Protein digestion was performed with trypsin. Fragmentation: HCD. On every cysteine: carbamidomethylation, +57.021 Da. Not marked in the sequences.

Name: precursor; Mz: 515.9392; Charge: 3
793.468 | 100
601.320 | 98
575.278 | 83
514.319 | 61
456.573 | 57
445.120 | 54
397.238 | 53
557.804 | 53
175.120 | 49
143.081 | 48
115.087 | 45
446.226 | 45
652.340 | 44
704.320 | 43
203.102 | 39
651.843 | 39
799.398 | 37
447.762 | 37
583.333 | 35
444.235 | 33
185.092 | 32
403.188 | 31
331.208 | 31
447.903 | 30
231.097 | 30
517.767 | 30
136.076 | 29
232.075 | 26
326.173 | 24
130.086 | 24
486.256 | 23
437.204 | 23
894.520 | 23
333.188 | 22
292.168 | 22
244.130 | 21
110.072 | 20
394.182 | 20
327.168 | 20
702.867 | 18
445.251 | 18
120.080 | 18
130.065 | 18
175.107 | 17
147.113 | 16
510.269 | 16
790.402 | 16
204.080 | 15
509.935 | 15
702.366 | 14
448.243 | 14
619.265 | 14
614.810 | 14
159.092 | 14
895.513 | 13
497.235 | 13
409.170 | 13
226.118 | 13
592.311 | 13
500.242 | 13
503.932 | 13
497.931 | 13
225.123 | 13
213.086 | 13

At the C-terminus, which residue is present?
Arginine [R].

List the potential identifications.
AATTSGYTPLHLSAR (0.99)

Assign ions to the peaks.
m/z 175.120: y1
m/z 333.188: y3
m/z 583.333: y5
m/z 292.168: y5^2+
m/z 793.468: y7
m/z 397.238: y7^2+
m/z 894.520: y8
m/z 447.762: y8^2+
m/z 557.804: y10^2+
m/z 601.320: y11^2+
m/z 651.843: y12^2+
m/z 702.366: y13^2+
m/z 143.081: b2
m/z 244.130: b3
m/z 592.311: y11-H2O^2+
m/z 226.118: b3-H2O
m/z 327.168: b4-H2O
m/z 115.087: a2
m/z 509.935: parent-H2O^3+
m/z 510.269: parent-NH3^3+
m/z 175.107: int(TT-CO)
m/z 185.092: int(TT-H2O)
m/z 203.102: int(TT)
m/z 409.170: int(TSGY)
m/z 110.072: H immonium
m/z 136.076: Y immonium
m/z 652.340: y12^2+ isotope
m/z 702.867: y13^2+ isotope

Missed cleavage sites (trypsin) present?
Count: 0.

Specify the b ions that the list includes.
b2 and b3.